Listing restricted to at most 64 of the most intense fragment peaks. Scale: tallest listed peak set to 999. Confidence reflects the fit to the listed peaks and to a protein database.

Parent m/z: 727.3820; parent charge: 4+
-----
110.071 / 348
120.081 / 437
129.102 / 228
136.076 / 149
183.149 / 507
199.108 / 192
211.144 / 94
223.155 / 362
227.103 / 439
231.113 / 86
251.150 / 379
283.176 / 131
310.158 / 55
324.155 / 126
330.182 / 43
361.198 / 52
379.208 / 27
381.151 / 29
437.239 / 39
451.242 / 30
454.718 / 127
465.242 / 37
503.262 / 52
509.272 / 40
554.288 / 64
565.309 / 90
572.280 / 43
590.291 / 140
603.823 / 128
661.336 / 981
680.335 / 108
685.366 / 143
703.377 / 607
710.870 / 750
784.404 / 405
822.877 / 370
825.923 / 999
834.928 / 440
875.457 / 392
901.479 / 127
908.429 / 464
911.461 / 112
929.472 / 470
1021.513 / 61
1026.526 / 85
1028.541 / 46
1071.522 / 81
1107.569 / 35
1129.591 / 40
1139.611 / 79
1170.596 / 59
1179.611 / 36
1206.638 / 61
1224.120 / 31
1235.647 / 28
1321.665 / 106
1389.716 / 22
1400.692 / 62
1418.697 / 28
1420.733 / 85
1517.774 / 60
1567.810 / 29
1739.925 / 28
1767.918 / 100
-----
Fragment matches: Imm-F = 120.08, y9++ = 565.31, b6 = 661.34, b9 = 1107.57, b10 = 1206.64, b12 = 1420.73, b13 = 1567.81
Best candidate: DPTLFSFLWVVDFPLFLPKEENPR
How sure: 0.50
Also possible: none in contention
Neutral mass: 2905.499 Da

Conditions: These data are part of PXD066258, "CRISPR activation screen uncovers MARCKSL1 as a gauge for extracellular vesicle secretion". Origin (species): Homo sapiens. Proteolysis: trypsin. The fragments were produced by HCD.